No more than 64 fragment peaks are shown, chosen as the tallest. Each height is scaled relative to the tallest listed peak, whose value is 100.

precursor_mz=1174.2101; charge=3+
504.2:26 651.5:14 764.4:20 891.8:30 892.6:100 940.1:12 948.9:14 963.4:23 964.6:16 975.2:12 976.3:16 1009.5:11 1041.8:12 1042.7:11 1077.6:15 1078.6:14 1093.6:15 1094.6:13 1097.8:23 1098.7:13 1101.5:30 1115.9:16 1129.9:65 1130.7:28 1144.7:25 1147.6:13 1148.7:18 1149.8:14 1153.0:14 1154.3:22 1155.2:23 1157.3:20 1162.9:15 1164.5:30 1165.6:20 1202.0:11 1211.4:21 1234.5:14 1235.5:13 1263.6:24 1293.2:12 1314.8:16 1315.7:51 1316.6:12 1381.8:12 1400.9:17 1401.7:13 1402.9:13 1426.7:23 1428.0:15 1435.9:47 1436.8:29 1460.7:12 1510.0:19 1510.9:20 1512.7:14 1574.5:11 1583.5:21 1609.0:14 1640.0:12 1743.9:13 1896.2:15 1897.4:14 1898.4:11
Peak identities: 504.2 y(5) | 764.4 y(7) | 963.4 y(9) | 1077.6 y(10) | 1164.5 y(11) | 1263.6 y(12) | 1426.7 y(13) | 1234.5 b(12) | 891.8 b(17)++ | 1129.9 b(21)++ | 1435.9 b(27)++ | 964.6 y(9) iso1 | 1165.6 y(11) iso1 | 1235.5 b(12) iso1
Ranking:
* VPAFESASGDC(cam)LFESNAIAQYVSNAQLM(ox)GANSR [0.90]
Modifications: carbamidomethylation on C11 and oxidation on M28
Calculated mass: 3519.6035 Da
Explained intensity: 29%
Bond coverage: 10 of 32
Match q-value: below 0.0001
Precursor neutral mass: 3519.608 Da
Stretches of unproven order: V1-L12, F13-A17, I18-Q20, A25-Q26, G29-R33

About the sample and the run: Organism: Magallana gigas. Sample conditions: material: gill mitochondria; extract: phosphoprotein-enriched mitochondrial proteins. The proteins were cleaved with trypsin. The fragment scans are low resolution (about ±0.5 m/z).